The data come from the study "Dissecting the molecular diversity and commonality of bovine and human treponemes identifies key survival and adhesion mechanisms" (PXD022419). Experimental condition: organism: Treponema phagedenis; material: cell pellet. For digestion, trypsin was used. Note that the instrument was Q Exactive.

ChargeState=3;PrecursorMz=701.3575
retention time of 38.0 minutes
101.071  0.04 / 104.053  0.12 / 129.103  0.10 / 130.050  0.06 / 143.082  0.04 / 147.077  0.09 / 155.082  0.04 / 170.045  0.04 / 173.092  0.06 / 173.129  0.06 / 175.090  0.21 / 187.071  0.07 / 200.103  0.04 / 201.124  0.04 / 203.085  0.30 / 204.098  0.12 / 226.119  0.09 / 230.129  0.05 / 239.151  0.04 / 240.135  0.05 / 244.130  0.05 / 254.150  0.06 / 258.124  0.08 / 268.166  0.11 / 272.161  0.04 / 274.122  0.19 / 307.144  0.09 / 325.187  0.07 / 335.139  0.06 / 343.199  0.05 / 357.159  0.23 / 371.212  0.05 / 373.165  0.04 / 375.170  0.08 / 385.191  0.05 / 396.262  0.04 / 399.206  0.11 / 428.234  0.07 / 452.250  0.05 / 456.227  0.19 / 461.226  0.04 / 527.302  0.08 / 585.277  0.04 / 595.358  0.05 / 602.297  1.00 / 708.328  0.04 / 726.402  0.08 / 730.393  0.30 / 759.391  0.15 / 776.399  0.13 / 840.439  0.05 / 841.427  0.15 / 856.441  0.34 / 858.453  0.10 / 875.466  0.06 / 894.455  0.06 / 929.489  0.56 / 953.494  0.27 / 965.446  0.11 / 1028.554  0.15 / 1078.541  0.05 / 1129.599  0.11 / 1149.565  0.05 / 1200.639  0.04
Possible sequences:
* AWLQAHEELAPPPEKEEK 0.90
Modifications: none
Molecular formula: C95H144N24O30
Explained intensity: 18%
Backbone bonds with an ion: 7 of 17
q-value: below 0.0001
Order not fixed by the main ion series: A1-W2, Q4-E8, P13-K18
Annotation:
- 856.44: y7
- 953.49: y8
- 759.39: y6
- 965.45: b8
- 129.10: y1-H2O
- 258.12: b2
- 1078.54: b9
- 840.44: b15-H2O^2+
- 1149.57: b10
- 371.21: b3
- 230.13: a2
- 101.07: Q immonium